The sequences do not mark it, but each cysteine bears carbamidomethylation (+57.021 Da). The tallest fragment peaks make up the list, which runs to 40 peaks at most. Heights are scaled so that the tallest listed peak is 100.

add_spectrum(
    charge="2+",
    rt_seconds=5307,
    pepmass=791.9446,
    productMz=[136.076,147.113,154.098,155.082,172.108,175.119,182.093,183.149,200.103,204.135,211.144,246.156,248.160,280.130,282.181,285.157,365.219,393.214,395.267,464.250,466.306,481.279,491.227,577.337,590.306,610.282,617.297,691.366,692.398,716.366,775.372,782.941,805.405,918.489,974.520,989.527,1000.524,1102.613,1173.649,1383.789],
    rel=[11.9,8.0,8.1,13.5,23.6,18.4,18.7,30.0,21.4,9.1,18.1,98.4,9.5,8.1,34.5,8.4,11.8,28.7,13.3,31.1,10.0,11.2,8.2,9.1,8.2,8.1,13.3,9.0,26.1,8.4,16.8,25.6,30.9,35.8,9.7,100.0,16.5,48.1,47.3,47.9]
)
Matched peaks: y1 +K at 147.113; y2 +T at 248.160; y6 at 691.366; y7 +N at 805.405; y8 +L at 918.489; y9 +A at 989.527; y10 +I at 1102.613; y11 +A at 1173.649; y13 +PI at 1383.789; y13(2+) at 692.398; b2 +QA at 200.103; b5 +PIA at 481.279; b2-18 at 182.093; b3-17 at 280.130; b4-17 at 393.214; b5-17 at 464.250; b6-17 at 577.337; a2 at 172.108; precursor-18(2+) at 782.941; internal PI-28 at 183.149; internal PI at 211.144; internal API at 282.181; internal PIAI at 395.267; internal PIAIA at 466.306
Candidate sequences:
1) QAPIAIALNTNEVTK (99%)
Modifications: none; Chemical formula: C69H119N19O23; Monoisotopic mass: 1581.8726 Da; Explained intensity: 71%; Cleavages seen: 9 of 14; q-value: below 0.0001; Observed mass: 1581.875 Da; Stretches of unproven order: Q1-A2, P3-I4, T10-V13

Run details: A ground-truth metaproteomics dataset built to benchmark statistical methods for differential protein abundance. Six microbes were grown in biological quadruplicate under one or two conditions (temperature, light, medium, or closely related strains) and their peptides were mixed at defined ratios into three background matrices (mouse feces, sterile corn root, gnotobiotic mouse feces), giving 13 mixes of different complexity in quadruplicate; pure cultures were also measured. Enzymatic digestion was performed using trypsin. The instrument was Orbitrap Exploris 480, and the fragmentation method was HCD.